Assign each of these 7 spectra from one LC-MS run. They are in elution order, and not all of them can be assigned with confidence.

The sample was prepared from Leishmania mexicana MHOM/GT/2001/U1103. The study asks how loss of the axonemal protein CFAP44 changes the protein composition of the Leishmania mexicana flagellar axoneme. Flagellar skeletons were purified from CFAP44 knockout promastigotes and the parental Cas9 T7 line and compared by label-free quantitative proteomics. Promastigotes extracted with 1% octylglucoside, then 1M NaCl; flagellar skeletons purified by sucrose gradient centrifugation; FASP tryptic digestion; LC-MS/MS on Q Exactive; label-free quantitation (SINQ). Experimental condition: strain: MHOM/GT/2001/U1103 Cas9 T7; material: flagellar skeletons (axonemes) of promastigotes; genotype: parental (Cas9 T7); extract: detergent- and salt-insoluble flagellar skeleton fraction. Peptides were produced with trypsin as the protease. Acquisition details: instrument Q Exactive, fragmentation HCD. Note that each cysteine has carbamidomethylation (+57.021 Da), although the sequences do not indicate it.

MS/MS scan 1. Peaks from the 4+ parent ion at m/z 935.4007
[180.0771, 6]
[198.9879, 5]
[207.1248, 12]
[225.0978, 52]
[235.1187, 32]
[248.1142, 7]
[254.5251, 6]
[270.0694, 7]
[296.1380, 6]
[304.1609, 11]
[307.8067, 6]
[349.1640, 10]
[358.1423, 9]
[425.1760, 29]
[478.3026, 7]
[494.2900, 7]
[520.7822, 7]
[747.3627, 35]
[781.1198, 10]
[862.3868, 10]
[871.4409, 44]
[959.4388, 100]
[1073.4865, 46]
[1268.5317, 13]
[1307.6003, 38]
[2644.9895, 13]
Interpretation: HSAEPMEEEEVHHEPVDSTMEPHNPDTAAAEER via the M+1 peak (90%)
Formula: C153H229N45O61S2; Explained intensity: 74%; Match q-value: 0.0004; Source protein: Uncharacterized protein (LMXM_09_1110, E9AMW2); Organism: Leishmania mexicana; Observed mass: 3737.574 Da (M+1 peak); Residues whose order the peaks leave open: H1-S2, P5-E21, P22-H23, T27-E31, E32-R33
Ions assigned: 207.12: internal-PH-28; 225.10: b2; 235.12: internal-PH; 296.14: b3; 304.16: y2; 349.16: internal-PHN; 358.14: internal-EPM; 425.18: b4; 747.36: y7; 862.39: y8; 959.44: y9; 1073.49: y10; 1307.60: y12

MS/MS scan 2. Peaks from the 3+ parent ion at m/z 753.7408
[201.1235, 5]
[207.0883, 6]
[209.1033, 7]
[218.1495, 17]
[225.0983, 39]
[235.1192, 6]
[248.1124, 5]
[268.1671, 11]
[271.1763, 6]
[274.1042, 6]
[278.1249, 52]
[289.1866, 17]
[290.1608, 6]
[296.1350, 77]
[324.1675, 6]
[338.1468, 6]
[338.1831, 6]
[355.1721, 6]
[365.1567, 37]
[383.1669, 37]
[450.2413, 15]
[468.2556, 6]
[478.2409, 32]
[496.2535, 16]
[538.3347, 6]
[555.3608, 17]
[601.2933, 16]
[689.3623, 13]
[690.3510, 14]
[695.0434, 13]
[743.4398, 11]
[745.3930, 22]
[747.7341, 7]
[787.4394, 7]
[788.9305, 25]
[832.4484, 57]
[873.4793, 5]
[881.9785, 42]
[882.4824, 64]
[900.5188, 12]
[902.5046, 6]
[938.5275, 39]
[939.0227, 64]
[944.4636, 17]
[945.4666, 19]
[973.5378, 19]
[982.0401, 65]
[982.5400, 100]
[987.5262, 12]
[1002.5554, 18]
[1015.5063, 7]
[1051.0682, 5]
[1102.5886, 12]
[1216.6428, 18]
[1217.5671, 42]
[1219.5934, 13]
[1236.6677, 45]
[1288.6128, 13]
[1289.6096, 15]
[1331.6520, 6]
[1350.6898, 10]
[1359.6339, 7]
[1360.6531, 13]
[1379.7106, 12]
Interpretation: SAHSLVSPSRPHTSASTPGLLR via the M+1 peak (90%)
Formula: C96H160N32O31; Explained intensity: 68%; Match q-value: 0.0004; Source protein: Uncharacterized protein (LMXM_01_0540, E9AJE1); Organism: Leishmania mexicana; Observed mass: 2258.201 Da (M+1 peak); Residues whose order the peaks leave open: S1-H3, P8-R10, P11-H12, T13-A15, S16-T17, P18-R22
Ions assigned: 201.12: internal-SL; 207.09: internal-HS-18; 209.10: internal-AH; 225.10: internal-HS; 235.12: internal-PH; 268.17: internal-PGL; 271.18: y2-17; 278.12: b3-18; 296.14: b3; 338.18: internal-HSL; 355.17: a4; 365.16: b4-18; 383.17: b4; 468.26: a5; 478.24: b5-18; 496.25: b5; 538.33: y5-17; 555.36: y5; 743.44: y7; 747.73: precursor-17^3+; 788.93: y15^2+; 832.45: y16^2+; 881.98: y17^2+; 882.48: y17^2+ isotope; 938.53: y18^2+; 939.02: y18^2+ isotope; 982.04: y19^2+; 982.54: y19^2+ isotope; 1002.56: y10; 1236.67: y12

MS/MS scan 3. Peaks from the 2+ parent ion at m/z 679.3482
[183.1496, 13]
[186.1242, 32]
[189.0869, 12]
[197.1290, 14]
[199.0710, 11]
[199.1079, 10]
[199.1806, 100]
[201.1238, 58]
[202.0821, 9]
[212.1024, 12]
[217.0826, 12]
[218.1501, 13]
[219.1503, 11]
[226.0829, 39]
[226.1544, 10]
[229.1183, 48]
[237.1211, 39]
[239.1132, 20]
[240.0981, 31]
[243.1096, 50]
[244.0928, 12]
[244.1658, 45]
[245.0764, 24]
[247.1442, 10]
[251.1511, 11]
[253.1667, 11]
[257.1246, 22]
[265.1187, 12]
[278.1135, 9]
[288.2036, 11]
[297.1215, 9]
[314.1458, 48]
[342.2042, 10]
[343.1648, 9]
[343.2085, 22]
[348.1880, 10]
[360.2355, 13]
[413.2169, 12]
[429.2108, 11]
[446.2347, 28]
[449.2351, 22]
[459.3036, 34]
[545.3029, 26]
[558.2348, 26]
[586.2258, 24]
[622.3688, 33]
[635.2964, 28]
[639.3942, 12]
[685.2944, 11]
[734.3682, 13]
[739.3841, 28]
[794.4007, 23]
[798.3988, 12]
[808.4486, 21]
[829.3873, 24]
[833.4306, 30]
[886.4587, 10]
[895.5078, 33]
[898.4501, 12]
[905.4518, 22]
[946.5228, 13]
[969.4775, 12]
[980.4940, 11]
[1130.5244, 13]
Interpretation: LIDEFGHVNNAK via the M+1 peak (99%)
Formula: C60H93N17O19; Explained intensity: 22%; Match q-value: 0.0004; Source protein: Thioesterase-like protein (LMXM_26_1940, E9AYH4); Organism: Leishmania mexicana; Observed mass: 1356.682 Da (M+1 peak); Residues whose order the peaks leave open: G6-H7, A11-K12
Ions assigned: 199.18: a2; 201.12: y2-17; 218.15: y2; 342.20: b3; 429.21: y4-17; 446.23: y4; 545.30: y5; 739.38: y7; 886.46: y8; 1130.52: y10

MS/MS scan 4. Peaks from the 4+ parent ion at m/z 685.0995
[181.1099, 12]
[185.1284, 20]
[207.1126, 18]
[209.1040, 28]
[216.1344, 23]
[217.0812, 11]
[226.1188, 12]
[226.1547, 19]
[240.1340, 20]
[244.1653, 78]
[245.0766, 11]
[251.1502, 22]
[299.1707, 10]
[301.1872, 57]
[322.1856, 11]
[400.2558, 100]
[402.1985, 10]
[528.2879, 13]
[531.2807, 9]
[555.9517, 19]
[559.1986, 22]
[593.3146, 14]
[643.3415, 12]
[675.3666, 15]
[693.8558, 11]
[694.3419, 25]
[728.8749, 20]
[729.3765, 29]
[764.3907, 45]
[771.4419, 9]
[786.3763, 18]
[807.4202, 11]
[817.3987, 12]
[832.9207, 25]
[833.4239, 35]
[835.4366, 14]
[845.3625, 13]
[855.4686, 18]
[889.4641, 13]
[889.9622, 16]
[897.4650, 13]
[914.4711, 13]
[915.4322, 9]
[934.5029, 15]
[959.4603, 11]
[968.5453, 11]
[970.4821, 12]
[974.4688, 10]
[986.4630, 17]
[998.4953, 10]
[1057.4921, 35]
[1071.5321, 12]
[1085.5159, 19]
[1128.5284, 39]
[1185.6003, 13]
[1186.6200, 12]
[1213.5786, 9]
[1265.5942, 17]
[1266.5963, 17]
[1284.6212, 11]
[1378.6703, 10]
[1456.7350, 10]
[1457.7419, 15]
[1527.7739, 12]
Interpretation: ASKDEENALLHAAAEASIRDGADVGPK via the M+2 peak (90%)
Formula: C114H187N35O43; Explained intensity: 46%; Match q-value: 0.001; Source protein: Dynein intermediate-chain-like protein (LMXM_24_0280, E9AWL7); Organism: Leishmania mexicana; Observed mass: 2736.369 Da (M+2 peak); Residues whose order the peaks leave open: A1-D4, E5-A8, A13-E15, A16-I18, R19-D20, G21-D23, P26-K27
Ions assigned: 226.15: y2-18; 244.17: y2; 299.17: internal-NAL; 301.19: y3; 322.19: internal-LHA; 400.26: y4; 402.20: b4; 593.31: y12^2+; 643.34: y7; 728.87: y15^2+; 729.38: y15^2+ isotope; 764.39: y16^2+; 832.92: y17^2+; 833.42: y17^2+ isotope; 845.36: b8; 889.46: y18^2+; 889.96: y18^2+ isotope; 914.47: y9; 1071.53: b10; 1456.74: y15; 1457.74: y15 isotope; 1527.77: y16

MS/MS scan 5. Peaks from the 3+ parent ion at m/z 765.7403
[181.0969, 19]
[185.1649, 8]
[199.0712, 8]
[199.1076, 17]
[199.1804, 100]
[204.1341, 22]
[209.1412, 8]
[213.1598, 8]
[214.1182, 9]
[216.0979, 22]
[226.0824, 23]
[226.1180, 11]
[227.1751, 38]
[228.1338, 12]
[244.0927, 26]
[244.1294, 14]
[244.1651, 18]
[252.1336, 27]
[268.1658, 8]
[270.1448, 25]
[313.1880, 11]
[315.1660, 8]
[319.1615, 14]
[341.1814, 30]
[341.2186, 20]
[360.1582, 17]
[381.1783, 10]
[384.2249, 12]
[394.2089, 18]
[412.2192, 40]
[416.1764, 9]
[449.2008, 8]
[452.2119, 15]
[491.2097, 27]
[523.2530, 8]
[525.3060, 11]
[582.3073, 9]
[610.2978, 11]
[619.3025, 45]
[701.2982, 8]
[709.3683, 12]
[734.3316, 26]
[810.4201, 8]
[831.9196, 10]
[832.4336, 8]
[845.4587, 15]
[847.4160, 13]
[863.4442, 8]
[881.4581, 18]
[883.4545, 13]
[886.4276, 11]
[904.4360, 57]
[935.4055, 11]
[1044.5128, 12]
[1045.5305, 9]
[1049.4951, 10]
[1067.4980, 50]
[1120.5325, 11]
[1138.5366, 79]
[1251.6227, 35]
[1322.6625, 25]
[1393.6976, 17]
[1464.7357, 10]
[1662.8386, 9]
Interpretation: LMDIHVTAYPGLVNQHM[Oxidation]LPK via the M+2 peak (75%); else something else (25%)
Observed mass: 2294.199 Da (M+2 peak)
Ions assigned: 244.13: y4-17^2+; 244.17: y2; 360.16: b3; 582.31: a5; 610.30: b5; 709.37: b6; 810.42: b7; 863.44: b8-18; 881.46: b8; 883.45: y7; 1044.51: b9

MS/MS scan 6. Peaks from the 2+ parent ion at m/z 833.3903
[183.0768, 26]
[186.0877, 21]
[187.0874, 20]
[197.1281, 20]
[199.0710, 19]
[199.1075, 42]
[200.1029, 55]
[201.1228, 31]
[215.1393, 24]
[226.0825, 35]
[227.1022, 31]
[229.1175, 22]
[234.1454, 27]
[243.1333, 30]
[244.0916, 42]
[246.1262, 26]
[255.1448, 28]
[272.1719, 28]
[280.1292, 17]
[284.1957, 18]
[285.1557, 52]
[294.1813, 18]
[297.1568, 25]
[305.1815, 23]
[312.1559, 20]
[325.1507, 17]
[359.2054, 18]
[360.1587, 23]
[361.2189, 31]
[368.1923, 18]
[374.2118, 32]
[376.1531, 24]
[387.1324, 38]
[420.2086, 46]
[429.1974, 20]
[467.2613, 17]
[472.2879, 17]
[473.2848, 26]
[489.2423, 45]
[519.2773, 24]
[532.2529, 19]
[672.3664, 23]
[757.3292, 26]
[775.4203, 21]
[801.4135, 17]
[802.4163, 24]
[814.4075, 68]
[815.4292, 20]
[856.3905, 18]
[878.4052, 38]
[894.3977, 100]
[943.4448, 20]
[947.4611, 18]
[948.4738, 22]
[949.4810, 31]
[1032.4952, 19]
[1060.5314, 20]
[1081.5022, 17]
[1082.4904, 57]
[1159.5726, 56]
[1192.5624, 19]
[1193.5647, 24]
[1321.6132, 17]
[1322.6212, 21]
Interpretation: ENVEDQFEAELSPR via the M+3 peak (80%); else ENVEDQ[Deamidated]FEAELSPR via the M+2 peak (10%)
Source protein: Starmaker (LMXM_25_1820, E9AXR4); Organism: Leishmania mexicana; Observed mass: 1664.766 Da (M+3 peak)
Ions assigned, taking the likeliest candidate: 226.08: b2-18; 244.09: b2; 255.14: y2-17; 272.17: y2; 325.15: b3-18; 359.21: y3; 472.29: y4; 672.37: y6; 801.41: y7; 802.42: y7 isotope; 948.47: y8; 949.48: y8 isotope

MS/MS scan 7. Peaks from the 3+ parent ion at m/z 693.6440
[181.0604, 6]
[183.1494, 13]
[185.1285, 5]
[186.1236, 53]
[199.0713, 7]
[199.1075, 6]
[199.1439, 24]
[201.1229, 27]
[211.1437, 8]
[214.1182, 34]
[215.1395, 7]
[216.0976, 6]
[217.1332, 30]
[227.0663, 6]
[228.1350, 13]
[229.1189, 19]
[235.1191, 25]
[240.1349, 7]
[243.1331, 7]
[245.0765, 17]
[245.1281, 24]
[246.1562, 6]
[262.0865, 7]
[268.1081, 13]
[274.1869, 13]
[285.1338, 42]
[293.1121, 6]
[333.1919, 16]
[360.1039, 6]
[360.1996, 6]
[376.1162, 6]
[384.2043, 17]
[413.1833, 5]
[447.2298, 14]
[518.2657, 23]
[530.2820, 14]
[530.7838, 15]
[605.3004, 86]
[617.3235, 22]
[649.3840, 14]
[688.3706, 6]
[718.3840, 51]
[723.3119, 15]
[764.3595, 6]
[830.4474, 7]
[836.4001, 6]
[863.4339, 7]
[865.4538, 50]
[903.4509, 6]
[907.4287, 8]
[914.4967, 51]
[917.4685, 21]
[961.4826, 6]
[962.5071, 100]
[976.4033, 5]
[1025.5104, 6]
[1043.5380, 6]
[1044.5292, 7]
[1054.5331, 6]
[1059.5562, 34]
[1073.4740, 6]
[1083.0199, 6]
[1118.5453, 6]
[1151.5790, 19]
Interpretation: NVMEDEDDAPPFLSASNAR via the M+1 peak (99%)
Formula: C86H132N24O34S; Explained intensity: 54%; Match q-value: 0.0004; Source protein: Glucose transporter, lmgt2 (LMXM_36_6290, E9AU63); Organism: Leishmania mexicana; Observed mass: 2077.910 Da (M+1 peak); Residues whose order the peaks leave open: N1-V2, M3-A9, A18-R19
Ions assigned: 186.12: a2; 201.12: internal-LS; 214.12: b2; 217.13: internal-PF-28; 227.07: internal-ED-18; 245.08: internal-ED; 245.13: internal-PF; 246.16: y2; 360.10: internal-DED; 360.20: y3; 376.12: internal-MED; 447.23: y4; 518.27: y5; 530.28: y10^2+; 530.78: y10^2+ isotope; 605.30: y6; 718.38: y7; 865.45: y8; 962.51: y9; 1059.56: y10